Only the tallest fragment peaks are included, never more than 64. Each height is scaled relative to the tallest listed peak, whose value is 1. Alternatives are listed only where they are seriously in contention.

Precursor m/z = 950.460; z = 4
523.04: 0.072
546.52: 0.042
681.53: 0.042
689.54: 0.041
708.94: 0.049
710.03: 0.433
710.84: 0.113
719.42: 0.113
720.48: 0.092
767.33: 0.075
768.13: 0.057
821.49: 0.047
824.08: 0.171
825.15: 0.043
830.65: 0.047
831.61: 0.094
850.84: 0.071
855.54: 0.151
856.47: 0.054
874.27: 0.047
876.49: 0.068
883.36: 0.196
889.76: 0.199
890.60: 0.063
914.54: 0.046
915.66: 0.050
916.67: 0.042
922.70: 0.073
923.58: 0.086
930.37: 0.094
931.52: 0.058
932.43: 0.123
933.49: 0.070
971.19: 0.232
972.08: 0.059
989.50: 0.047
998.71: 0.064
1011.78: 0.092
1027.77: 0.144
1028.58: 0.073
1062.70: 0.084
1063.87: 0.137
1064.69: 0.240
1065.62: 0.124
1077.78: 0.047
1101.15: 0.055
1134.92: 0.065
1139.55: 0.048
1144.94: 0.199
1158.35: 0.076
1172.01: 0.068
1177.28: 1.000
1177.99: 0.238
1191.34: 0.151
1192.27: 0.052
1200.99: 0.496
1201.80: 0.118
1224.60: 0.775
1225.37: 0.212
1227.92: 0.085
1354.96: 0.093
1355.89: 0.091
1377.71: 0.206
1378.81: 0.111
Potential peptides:
  KAAPPNQRLDYTENFLYMLDGGYNPQYRPNPR: very high, 99%
PTMs: none; Molecular formula: C170H252N48O50S; Calculated monoisotopic mass: 3797.8373 Da; Share of listed intensity explained: 54%; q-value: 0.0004; Source protein: Citrate synthase (CHLRE_03g149100v5, A0A2K3DVJ7); Residues: 226-257; Species: Chlamydomonas reinhardtii; Residues whose order the peaks leave open: P5-D10, Y11-E13, F15-L16, G22-R32
Fragment matches: y11++ at 681.53; y12++ +G at 710.03; y13++ +D at 767.33; y14++ +L at 824.08; y15++ +M at 889.76; y16++ +Y at 971.19; y18++ +FL at 1101.15; y19++ +N at 1158.35; y22++ +YTE at 1354.96; y28+++ at 1144.94; y29+++ +P at 1177.28; y30+++ +A at 1200.99; y31+++ +A at 1224.60; b10++ at 546.52; b17++ at 1011.78; b20++ +MLD at 1191.34; b24-H2O++ at 1377.71; y7+ or b16++ at 930.37; y17++ or y8+ at 1027.77

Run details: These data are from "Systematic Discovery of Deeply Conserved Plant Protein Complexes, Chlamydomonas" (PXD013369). Organism: Chlamydomonas reinhardtii. The enzyme used for digestion was trypsin. The fragment scans are low resolution (about ±0.5 m/z).